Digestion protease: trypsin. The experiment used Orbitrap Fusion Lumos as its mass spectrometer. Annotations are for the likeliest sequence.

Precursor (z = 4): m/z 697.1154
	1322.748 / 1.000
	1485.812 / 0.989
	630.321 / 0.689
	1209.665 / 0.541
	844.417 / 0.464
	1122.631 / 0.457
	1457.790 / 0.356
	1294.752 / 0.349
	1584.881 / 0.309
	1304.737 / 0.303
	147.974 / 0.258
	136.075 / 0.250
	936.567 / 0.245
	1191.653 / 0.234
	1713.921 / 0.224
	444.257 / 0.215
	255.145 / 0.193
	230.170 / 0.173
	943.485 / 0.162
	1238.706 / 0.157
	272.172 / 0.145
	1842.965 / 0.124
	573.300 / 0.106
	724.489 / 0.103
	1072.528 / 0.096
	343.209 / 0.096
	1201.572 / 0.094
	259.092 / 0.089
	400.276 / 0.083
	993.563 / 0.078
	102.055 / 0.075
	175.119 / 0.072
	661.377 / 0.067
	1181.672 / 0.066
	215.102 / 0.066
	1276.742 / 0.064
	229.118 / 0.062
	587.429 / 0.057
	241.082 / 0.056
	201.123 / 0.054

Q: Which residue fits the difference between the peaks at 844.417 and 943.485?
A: With a residue mass of 99.068, valine (V) matches the gap of 99.068.

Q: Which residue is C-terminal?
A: Arginine, symbol R.

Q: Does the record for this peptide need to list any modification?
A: Modified: yes (a TMT 6/10/11-plex tag on the N-terminus and a TMT 6/10/11-plex tag on K1).

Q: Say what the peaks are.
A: 175.119 y1 | 272.172 y2 | 343.209 y3 | 444.257 y4 | 573.300 y5 | 630.321 y6 | 844.417 y8 | 943.485 y9 | 1072.528 y10 | 1201.572 y11 | 587.429 b1 | 724.489 b2 | 936.567 b4 | 1122.631 b6 | 1209.665 b7 | 1322.748 b8 | 1485.812 b9 | 1584.881 b10 | 1713.921 b11 | 1842.965 b12 | 255.145 y2-17 | 1191.653 b7-18 | 1304.737 b8-18 | 1181.672 a7 | 1294.752 a8 | 201.123 SL internal | 215.102 VD internal | 229.118 VE internal | 241.082 EE-18 internal | 259.092 EE internal | 102.055 E immonium | 136.075 Y immonium | 230.170 whole tag

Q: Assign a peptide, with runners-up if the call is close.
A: (+229.16)-K(+229.16)HPDADSLYVEEVDVGETAPR
Certainty: almost certain

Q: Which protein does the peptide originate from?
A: Aminoacyl tRNA synthetase complex interacting multifunctional protein 1 (AIMP1, A0A8C0TB88), residues 176 to 196.

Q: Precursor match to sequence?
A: The theoretical m/z is 697.1157, which gives an error of -0.4 ppm.

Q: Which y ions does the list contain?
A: y1, y2, y3, y4, y5, y6, y8, y9, y10 and y11.